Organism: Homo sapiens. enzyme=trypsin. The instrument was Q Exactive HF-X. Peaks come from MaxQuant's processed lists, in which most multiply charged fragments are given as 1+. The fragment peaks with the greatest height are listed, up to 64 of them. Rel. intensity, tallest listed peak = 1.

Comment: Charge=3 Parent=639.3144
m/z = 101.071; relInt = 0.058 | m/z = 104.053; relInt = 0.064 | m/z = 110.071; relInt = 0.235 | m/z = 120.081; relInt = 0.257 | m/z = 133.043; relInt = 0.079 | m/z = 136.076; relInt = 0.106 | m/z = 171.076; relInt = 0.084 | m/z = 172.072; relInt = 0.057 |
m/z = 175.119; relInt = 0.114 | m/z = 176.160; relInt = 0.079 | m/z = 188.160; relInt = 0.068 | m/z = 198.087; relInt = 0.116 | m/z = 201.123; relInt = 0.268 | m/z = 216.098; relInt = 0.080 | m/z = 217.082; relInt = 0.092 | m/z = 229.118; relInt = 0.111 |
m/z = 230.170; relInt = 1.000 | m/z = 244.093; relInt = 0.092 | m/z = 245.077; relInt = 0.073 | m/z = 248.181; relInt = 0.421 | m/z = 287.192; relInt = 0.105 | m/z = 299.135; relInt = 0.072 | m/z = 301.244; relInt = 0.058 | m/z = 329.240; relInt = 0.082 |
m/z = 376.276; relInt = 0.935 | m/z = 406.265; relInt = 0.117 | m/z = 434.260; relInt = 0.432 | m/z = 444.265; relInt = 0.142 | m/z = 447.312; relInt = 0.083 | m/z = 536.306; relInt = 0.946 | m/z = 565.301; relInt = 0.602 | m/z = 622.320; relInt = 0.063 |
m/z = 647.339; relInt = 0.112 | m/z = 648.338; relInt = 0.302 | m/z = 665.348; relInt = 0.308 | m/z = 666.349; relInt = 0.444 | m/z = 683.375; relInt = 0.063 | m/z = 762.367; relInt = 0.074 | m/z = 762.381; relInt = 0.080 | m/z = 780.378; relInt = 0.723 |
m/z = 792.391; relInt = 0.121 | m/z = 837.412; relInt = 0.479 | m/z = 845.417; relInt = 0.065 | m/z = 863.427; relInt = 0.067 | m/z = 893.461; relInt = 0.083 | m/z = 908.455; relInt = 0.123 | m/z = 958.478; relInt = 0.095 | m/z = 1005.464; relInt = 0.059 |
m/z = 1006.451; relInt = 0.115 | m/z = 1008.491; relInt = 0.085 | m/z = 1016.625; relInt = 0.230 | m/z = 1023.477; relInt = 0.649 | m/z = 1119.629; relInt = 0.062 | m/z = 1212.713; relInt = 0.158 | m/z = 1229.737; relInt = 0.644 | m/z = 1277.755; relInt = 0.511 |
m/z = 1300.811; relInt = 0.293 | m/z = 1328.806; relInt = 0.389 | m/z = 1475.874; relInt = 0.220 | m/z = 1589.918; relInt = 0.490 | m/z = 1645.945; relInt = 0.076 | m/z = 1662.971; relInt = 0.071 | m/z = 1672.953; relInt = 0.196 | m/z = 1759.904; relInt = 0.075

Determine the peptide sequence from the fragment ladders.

Precursor: m/z 639.3144; charge: 3+; neutral mass: 1914.921 Da.

y ladder from the C-terminus, baseline water + proton = 19.018:
y1 376.276: +357.258 = K(+229.16)
y2 536.306: +160.030 = C(+57.02)
y3 665.348: +129.042 = E
y5 893.461: +228.113 = a gap consistent with D + L/I, or E + V, or M + P
y6 1008.491: +115.030 = D
From the end of the y ladder to the whole peptide (MH+): 907.44 = a gap of unknown composition

Stepping through the b ions from the N-terminus, beginning from a proton (1.007):
b1 287.192: +286.185 = G with the terminal +229.16
b2 434.260: +147.068 = F
b3 565.301: +131.041 = M
b4 666.349: +101.048 = T
b6 837.412: +171.063 = a gap consistent with G + N
b7 908.455: +71.043 = A
b8 1023.477: +115.022 = D

Reading, N- to C-terminus: [TMT6plex]-GFMT<171.063>AD<228.113>EC[Carbamidomethyl]K[TMT6plex] (unresolved stretches are given as masses).

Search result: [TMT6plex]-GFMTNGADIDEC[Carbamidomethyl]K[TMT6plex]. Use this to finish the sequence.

NG accounts for the 171.063 gap (calc. 171.064).
ID accounts for the 228.113 gap (calc. 228.111).
The whole peptide comes to 1914.922 Da, against 1914.921 measured.

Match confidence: 99%
Fragment annotation: imm. M = 104.053 | imm. F = 120.081 | imm. C(cam) = 133.043 | internal NG = 172.072 | internal TN-H2O = 198.087 | internal DI-CO = 201.123 | internal TN = 216.098 | internal DE-CO = 217.082 | internal DI = 229.118 | intact tag = 230.170 | internal GAD = 244.093 | internal DE = 245.077 | b1+ = 287.192 | y1+ = 376.276 | a2+ = 406.265 | b2+ = 434.260 | y2+ = 536.306 | b3+ = 565.301 | y3-H2O+ = 647.339 | b4-H2O+ = 648.338 | y3+ = 665.348 | b4+ = 666.349 | y4-H2O+ = 762.367 | b5-H2O+ = 762.381 | b6+ = 837.412 | y5+ = 893.461 | b7+ = 908.455 | b8-H2O+ = 1005.464 | b8-NH3+ = 1006.451 | y6+ = 1008.491 | b8+ = 1023.477